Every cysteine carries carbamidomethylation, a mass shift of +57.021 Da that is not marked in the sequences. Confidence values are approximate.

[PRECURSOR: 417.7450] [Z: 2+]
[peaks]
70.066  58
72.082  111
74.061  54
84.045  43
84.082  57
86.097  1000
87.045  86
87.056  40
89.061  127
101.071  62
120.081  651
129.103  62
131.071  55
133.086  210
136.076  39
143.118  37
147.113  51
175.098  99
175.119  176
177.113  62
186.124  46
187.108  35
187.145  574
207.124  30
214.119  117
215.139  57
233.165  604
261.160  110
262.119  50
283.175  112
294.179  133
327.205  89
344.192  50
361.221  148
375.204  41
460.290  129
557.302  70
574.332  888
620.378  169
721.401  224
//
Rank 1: LFNVSVR
Probability: 99%
Calculated monoisotopic mass: 833.4759 Da | Intensity explained: 66% | Bond coverage: 5 of 6 | Taxon: Sordaria macrospora | Observed mass: 833.475 Da | Stretches of unproven order: S5-V6
Ions assigned: 86.097: imm(L/I), 574.332: y5, 120.081: imm(F), 233.165: a2, 721.401: y6, 175.119: y1, 361.221: y3, 460.290: y4, 214.119: int. NV, 72.082: imm(V), 261.160: b2, 557.302: y5-17, 344.192: y3-17, 262.119: int. FN, 186.124: int. NV-28, 375.204: b3, 87.056: imm(N), 187.108: int. VS

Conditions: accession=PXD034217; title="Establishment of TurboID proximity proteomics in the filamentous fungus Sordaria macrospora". Taxonomy: Sordaria macrospora. The digestion used trypsin. Instrument for these spectra: Q Exactive HF. Processing: isotope clusters collapsed and converted to charge 1; other peaks left as measured.